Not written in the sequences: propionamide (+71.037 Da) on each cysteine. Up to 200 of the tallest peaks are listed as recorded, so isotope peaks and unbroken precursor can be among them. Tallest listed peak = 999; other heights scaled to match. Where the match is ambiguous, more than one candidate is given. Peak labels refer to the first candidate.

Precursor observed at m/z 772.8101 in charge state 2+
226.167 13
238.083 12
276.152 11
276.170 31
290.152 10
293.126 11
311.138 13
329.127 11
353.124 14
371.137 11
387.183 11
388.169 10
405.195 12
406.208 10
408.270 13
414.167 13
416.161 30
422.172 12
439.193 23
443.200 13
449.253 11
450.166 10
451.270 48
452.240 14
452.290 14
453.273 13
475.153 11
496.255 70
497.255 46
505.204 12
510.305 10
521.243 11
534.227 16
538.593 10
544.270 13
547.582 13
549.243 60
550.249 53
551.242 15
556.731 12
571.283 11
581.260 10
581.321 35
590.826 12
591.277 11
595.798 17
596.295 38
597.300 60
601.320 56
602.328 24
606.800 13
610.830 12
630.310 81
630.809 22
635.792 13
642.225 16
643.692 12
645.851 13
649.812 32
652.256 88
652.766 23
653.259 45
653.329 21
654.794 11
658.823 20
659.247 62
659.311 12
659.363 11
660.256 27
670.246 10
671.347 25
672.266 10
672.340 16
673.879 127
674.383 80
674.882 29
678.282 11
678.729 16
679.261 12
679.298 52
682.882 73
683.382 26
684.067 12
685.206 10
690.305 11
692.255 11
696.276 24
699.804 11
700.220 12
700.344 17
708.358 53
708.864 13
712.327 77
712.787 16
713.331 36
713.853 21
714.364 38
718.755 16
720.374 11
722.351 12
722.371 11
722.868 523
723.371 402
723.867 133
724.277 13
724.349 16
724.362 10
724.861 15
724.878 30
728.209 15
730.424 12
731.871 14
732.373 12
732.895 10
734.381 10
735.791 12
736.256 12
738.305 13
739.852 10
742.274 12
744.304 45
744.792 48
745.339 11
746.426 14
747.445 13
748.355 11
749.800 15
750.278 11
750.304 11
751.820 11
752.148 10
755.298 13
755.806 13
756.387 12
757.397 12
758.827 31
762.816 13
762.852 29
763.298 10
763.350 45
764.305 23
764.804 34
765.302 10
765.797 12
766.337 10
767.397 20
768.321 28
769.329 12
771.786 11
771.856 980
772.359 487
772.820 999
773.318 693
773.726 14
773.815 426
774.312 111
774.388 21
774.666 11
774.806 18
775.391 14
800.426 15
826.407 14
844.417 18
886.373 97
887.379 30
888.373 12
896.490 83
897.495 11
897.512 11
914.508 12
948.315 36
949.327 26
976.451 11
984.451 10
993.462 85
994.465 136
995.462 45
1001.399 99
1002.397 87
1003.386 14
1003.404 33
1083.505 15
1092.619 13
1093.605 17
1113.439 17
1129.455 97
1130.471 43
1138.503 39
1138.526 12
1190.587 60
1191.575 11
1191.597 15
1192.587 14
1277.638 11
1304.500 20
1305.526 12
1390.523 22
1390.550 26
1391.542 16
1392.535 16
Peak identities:
276.17,y2
416.16,b4
496.26,y4
497.26,y4 13C
597.30,y5
642.23,b6-NH3
652.26,y10^2+
659.25,b6
660.26,b6 13C
712.33,y6
713.33,y6 13C
735.79,y12-NH3^2+
744.30,y12^2+
764.31,parent-NH3^2+
764.80,parent-NH3^2+ 13C
765.30,parent-NH3^2+ 13C2
765.80,parent-NH3^2+ 13C3
886.37,y7
887.38,y7 13C
948.32,b8
1001.40,y8
1002.40,y8 13C
1003.40,y8 13C2
1129.46,y9
1390.55,y11
1391.54,y11 13C
1392.54,y11 13C2
Match: GPSCQDCDTGYTR (99%)
Formula: C60H93N19O25S2 | Theoretical neutral mass: 1543.6031 Da | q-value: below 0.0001 | Protein: Basement membrane-specific heparan sulfate proteoglycan core protein (HSPG2, P98160) | Stretches of unproven order: G10-Y11, T12-R13

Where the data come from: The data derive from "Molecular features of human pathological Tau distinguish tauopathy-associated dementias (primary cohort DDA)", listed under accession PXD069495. The sample is from Homo sapiens. Sample conditions: material: cerebral cortex; clinical group: chronic traumatic encephalopathy; extract: sarkosyl-insoluble fraction. Digested with trypsin. The instrument was timsTOF Pro.